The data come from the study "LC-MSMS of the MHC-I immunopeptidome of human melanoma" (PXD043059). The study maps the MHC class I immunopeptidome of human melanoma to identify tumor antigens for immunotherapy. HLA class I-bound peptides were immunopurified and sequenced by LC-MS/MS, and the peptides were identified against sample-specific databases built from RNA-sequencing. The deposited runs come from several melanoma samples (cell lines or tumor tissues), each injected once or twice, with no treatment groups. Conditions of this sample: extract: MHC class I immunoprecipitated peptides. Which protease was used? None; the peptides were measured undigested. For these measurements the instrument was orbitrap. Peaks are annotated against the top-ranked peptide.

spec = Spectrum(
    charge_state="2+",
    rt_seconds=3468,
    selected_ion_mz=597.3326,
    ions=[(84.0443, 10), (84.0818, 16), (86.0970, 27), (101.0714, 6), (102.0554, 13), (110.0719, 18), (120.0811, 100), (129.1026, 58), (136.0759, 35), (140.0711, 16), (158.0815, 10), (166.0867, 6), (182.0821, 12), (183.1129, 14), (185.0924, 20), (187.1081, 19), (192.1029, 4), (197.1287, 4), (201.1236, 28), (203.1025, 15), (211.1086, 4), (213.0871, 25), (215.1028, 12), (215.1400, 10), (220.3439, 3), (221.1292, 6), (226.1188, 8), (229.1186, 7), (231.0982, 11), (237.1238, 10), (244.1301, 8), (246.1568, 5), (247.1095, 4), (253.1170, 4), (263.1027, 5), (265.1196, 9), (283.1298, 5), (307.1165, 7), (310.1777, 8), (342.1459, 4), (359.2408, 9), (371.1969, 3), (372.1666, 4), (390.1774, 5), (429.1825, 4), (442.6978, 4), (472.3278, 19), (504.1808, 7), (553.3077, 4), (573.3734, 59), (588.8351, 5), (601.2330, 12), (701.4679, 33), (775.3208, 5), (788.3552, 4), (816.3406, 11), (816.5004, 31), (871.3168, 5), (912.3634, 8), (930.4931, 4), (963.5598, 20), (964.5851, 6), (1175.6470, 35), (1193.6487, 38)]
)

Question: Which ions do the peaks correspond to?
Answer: E-H2O immonium (84.0443); K-NH3 immonium (84.0818); L/I immonium (86.0970); a1 (102.0554); F immonium (120.0811); internal TI-H2O (197.1287); a2 (203.1025); b2-H2O (213.0871); internal TI (215.1400); b2 (231.0982); internal DK (244.1301); y2 (246.1568); internal FD (263.1027); y3 (359.2408); y4 (472.3278); y5 (573.3734); y6 (701.4679); y7 (816.5004); b8-H2O (930.4931); y8 (963.5598); prec (1193.6487)

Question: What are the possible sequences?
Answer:
- ETFDKTILRA	99%